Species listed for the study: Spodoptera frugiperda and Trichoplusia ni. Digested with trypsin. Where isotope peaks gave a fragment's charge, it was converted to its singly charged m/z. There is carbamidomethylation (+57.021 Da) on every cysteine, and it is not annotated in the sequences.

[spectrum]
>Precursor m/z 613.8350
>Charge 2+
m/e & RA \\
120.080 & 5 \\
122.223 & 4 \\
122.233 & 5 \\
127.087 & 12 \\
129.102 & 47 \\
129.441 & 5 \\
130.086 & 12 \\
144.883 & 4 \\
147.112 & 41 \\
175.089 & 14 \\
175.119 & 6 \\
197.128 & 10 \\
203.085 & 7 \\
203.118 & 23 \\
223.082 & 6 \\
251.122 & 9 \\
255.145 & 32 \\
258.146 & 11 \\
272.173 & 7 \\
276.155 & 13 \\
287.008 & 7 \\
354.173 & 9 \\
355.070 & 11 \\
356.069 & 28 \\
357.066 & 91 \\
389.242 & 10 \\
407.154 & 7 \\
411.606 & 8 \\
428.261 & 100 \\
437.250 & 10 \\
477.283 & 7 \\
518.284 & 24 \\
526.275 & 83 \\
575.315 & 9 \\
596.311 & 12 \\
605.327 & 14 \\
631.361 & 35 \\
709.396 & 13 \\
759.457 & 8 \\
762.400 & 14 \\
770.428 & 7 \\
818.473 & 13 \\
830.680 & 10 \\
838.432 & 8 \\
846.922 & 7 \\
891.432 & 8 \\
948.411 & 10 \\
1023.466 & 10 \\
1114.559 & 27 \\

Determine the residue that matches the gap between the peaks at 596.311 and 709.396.
Between the peaks lies a gap of 113.085, matching leucine or isoleucine (L/I), for which the residue mass is 113.084.

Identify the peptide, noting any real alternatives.
- [Gln->pyro-Glu]-QLENKIELEK | 99%

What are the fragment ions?
147.11 -> y1, 276.16 -> y2, 389.24 -> y3, 518.28 -> y4, 631.36 -> y5, 759.46 -> y6, 437.25 -> y7^2+, 354.17 -> b3, 596.31 -> b5, 709.40 -> b6, 838.43 -> b7, 129.10 -> y1-18, 130.09 -> y1-17, 258.15 -> y2-18, 197.13 -> a2, 605.33 -> precursor-17^2+

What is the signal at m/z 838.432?
Peak m/z 838.432 -> b7: the first 7 residues (QLENKIE), charge 1+.

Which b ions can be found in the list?
b3, b5, b6 and b7.

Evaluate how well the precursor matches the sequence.
The computed m/z is 613.8350; the error is therefore 0.0 ppm.